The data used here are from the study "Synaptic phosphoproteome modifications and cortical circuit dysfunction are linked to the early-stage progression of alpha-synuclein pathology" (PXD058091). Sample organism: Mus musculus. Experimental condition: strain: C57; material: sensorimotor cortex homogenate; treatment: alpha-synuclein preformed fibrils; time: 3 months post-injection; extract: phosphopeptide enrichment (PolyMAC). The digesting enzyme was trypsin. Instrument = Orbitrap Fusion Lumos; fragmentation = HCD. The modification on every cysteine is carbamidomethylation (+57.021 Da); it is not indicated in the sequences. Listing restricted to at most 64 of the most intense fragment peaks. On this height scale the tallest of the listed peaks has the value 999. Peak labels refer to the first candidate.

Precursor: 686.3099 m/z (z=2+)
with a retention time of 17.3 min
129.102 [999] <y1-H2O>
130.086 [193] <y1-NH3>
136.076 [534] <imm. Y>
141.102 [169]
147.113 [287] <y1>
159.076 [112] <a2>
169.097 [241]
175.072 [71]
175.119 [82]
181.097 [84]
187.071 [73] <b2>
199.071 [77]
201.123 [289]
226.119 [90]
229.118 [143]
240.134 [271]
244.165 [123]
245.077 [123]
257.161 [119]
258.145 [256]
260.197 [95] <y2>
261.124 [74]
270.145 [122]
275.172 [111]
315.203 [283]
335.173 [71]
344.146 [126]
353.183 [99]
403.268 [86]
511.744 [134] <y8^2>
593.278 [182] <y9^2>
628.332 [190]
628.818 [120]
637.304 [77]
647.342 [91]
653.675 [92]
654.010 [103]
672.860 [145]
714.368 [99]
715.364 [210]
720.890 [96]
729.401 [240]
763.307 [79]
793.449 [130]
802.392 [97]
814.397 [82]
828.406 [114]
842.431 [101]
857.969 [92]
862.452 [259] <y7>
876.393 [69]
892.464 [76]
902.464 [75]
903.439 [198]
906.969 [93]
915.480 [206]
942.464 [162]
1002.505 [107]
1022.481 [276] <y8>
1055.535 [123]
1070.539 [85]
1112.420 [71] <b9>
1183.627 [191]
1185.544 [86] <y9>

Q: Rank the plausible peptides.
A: {"DAYCSEEKELK": "99%"}